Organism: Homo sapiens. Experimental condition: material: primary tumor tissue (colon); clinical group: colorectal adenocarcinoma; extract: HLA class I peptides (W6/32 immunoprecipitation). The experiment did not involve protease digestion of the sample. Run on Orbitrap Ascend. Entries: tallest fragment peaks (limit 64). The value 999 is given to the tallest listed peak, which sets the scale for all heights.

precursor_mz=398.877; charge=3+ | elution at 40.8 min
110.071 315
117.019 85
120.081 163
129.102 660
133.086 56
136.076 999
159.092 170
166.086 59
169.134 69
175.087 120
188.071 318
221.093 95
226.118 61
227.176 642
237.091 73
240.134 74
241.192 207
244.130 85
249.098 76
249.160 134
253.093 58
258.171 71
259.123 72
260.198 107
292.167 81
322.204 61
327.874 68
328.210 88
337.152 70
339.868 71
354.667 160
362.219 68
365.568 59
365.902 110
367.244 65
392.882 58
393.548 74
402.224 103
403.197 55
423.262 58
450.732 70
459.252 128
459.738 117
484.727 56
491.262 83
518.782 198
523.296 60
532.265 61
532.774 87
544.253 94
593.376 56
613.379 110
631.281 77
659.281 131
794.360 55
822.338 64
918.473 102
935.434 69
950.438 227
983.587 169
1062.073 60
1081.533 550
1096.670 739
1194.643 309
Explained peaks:
Imm-H: 110.071
Imm-Y: 136.076
a2: 249.160
y2: 260.198
y6(2+): 402.224
y3: 423.262
y7-H2O(2+): 450.732
y7(2+): 459.738
b8(2+): 532.265
internal KDHY: 544.253
y7: 918.473
b7: 935.434
y8: 1081.533
Peptide: LYDKDHYKL
Reliability: 0.99
Not ruled out: none found
PTMs: none
Elemental formula: C56H83N13O16
Share of listed intensity explained: 29%
Bond coverage: 6 of 8
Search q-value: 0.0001
Species: Homo sapiens